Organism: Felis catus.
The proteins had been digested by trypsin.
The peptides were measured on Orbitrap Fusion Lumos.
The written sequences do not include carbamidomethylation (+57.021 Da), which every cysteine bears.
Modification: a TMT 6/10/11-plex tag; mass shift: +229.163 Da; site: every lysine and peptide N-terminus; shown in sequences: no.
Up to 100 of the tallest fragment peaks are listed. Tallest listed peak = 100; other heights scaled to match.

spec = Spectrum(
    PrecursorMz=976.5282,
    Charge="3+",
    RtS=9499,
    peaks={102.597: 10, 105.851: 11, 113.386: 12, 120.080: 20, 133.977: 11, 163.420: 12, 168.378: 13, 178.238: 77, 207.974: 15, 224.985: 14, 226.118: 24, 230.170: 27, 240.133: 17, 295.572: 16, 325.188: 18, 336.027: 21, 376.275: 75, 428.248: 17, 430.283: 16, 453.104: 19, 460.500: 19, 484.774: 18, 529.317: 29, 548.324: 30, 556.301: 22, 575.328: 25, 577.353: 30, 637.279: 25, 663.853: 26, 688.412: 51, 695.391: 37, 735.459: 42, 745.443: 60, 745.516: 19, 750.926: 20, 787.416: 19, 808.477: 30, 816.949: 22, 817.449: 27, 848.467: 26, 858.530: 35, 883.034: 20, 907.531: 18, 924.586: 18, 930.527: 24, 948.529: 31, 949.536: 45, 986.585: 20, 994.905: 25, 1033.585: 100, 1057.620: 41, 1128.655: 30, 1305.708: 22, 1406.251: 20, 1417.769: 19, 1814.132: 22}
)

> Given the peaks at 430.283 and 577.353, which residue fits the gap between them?
Taking the difference yields 147.070, in agreement with phenylalanine (F), residue mass 147.068.

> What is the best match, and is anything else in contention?
ISFPAIQAAPSFSNSFPQIFGDK (near certain, 99%)

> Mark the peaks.
120.08 = imm F, 230.17 = intact tag, 240.13 = internal AAP, 376.28 = y(1), 430.28 = b(2), 548.32 = y(3), 577.35 = b(3), 695.39 = y(4), 745.44 = b(5), 808.48 = y(5), 858.53 = b(6), 986.59 = b(7), 1033.59 = y(7), 1057.62 = b(8), 1128.66 = b(9)